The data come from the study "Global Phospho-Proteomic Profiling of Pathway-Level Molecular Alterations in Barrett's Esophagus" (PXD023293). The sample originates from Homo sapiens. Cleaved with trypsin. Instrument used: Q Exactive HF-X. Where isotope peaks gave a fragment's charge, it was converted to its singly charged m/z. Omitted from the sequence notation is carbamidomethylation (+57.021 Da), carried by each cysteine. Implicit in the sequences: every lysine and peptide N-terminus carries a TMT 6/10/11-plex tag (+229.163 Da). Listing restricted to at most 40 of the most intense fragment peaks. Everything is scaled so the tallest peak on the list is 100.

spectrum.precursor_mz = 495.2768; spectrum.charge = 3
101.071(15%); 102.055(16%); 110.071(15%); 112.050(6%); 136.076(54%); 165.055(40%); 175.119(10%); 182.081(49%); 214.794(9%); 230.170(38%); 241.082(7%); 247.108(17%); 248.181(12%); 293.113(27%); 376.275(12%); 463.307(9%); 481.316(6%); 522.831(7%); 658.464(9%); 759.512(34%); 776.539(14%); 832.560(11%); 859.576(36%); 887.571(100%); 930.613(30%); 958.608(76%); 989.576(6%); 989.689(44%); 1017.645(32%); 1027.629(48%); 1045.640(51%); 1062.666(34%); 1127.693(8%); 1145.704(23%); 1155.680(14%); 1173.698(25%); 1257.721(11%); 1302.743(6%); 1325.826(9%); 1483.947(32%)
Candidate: KATQASQEY
Assignment confidence: near certain, 99%
Not ruled out: -
Modifications: only the fixed ones; Chemical formula: C59[13C]8H108N14[15N]2O21; Monoisotopic mass: 1482.8084 Da; Precursor error: +0.1 ppm; Intensity explained: 68%; Cleavages seen: 7 of 8; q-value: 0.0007; Protein: Histone H2AX (H2AX, P16104); Organism: Homo sapiens
Marked peaks: 887.571 -> b4, 958.608 -> b5, 136.076 -> Imm-Y, 1045.640 -> b6, 182.081 -> y1, 1027.629 -> b6-H2O, 230.170 -> cleaved tag, 859.576 -> a4, 759.512 -> b3, 1017.645 -> a6, 930.613 -> a5, 293.113 -> y2-H2O, 1173.698 -> b7, 1145.704 -> a7, 102.055 -> Imm-E, 101.071 -> Imm-Q, 1155.680 -> b7-H2O, 658.464 -> b2, 1302.743 -> b8